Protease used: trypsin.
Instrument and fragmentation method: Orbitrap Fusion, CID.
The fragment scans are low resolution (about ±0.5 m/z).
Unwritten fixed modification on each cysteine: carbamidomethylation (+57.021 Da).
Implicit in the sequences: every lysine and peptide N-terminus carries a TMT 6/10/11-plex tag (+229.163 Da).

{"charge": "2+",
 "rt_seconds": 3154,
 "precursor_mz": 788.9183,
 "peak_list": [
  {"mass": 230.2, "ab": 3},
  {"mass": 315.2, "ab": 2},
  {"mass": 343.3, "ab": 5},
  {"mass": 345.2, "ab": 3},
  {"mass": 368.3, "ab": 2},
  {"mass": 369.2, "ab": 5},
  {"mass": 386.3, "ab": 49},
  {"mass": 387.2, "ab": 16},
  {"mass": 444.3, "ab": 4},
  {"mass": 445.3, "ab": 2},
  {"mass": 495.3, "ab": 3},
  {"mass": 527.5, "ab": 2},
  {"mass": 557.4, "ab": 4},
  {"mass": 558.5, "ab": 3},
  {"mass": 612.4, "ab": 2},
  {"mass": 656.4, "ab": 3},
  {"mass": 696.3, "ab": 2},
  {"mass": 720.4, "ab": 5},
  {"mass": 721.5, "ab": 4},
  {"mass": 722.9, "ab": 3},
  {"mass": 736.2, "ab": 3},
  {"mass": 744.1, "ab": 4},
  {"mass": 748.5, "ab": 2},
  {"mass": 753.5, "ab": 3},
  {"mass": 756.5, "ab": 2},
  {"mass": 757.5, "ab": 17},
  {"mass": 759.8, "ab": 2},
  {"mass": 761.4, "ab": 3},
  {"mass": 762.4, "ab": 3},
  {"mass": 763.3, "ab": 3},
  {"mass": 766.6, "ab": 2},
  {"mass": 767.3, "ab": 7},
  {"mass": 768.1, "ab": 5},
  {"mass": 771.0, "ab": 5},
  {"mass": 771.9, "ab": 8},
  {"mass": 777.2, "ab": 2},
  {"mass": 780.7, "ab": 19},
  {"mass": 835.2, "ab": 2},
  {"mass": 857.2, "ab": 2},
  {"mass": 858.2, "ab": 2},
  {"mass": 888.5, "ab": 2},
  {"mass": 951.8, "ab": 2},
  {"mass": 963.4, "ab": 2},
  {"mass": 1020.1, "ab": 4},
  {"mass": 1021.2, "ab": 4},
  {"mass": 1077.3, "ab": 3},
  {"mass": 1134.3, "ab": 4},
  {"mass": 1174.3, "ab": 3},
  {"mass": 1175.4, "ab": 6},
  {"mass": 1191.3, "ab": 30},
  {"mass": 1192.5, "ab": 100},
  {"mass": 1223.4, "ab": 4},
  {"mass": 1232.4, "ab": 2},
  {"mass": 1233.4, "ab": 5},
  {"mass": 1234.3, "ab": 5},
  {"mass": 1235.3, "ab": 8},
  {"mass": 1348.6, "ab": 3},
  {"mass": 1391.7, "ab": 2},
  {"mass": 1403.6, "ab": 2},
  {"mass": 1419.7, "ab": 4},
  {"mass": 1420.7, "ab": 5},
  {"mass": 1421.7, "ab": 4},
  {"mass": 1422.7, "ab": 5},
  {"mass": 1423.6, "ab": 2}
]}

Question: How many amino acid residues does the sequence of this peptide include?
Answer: The peptide has 11 residues.

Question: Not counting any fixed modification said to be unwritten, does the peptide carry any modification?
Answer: No modifications to list.

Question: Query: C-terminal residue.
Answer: It is arginine (R).

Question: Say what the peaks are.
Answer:
386.3  y3
857.2  y7
343.3  b1
444.3  b2
557.4  b3
720.4  b4
1191.3  b8
368.3  y3-18
369.2  y3-17
315.2  a1
780.7  prec-17(2+)
387.2  y3 isotope

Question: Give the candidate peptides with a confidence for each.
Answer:
1. LTLYNQNDPNR (prob. 99%)

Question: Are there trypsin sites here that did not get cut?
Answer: No missed sites.

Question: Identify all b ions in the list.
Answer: b1, b2, b3, b4 and b8.

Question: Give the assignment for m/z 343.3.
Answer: The m/z 343.3 peak is b1, meaning the first residue (L), charge 1+.

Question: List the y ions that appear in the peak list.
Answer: y3 and y7.